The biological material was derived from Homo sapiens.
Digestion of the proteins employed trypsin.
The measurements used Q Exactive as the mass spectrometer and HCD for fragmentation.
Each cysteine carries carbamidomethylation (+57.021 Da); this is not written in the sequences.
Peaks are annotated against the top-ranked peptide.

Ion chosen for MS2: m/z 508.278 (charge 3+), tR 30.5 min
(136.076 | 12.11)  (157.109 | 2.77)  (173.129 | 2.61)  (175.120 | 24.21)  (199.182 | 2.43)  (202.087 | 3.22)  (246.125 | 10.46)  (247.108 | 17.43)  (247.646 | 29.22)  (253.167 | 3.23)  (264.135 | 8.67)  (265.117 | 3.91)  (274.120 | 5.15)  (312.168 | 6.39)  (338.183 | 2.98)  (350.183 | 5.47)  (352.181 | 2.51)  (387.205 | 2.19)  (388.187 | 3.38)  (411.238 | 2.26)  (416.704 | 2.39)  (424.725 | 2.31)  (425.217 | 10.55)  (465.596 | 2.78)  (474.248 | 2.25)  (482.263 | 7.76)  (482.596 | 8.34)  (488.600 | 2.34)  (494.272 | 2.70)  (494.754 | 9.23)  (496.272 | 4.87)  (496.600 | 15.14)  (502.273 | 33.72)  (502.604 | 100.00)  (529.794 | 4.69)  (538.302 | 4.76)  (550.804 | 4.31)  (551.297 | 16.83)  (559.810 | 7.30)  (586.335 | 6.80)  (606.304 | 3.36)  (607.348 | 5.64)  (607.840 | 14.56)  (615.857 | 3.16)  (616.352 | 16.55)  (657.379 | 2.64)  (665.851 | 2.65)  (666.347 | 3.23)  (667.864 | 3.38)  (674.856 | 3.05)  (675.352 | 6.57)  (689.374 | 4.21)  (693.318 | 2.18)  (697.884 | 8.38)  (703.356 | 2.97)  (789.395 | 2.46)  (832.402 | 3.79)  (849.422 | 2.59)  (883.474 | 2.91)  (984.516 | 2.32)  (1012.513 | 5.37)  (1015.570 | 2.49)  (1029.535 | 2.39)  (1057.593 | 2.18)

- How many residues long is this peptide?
  Residue count: 11.

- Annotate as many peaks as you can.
  175.120,y1
247.646,y3^2+
312.168,y4^2+
849.422,y6
425.217,y6^2+
559.810,y8^2+
616.352,y9^2+
411.238,y9^3+
697.884,y10^2+
1029.535,b8
674.856,b10^2+
157.109,y1-H2O
606.304,y4-NH3
832.402,y6-NH3
416.704,y6-NH3^2+
494.754,y7-NH3^2+
550.804,y8-H2O^2+
551.297,y8-NH3^2+
607.348,y9-H2O^2+
607.840,y9-NH3^2+
689.374,y10-NH3^2+
274.120,b2-H2O
387.205,b3-H2O
388.187,b3-NH3
657.379,b5-NH3
883.474,b7-NH3
1012.513,b8-NH3
665.851,b10-H2O^2+
666.347,b10-NH3^2+
264.135,a2
502.273,precursor-H2O^3+
502.604,precursor-NH3^3+
136.076,Imm-Y

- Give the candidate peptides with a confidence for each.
  QYLLRPQ[Deamidated]EYRR (0.98)